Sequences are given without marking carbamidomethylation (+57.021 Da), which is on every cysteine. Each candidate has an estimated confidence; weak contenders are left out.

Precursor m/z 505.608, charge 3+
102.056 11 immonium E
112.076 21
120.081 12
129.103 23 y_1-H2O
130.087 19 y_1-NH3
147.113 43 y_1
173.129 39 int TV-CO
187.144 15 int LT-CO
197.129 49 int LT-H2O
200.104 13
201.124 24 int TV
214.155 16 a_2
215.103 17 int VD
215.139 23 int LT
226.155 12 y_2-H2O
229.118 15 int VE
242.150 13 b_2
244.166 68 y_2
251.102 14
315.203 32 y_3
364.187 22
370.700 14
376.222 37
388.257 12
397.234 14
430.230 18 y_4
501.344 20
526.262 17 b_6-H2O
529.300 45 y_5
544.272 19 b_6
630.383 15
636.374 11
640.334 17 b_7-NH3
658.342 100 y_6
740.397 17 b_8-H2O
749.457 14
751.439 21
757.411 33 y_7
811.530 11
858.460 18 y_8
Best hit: QIASSGLTVEVDAPK (prob. 0.99)
PTMs: none; Chemical formula: C65H111N17O24; Monoisotopic mass: 1513.7988 Da; Bond coverage: 10 of 14; Protein match: Keratin, type I cytoskeletal 18 (KRT18, P05783); Location: 227-241; Organism: Homo sapiens; Order not fixed by the main ion series: Q1-I2, A3-G6

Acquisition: Organism(s): Homo sapiens. Ions fragmented via HCD.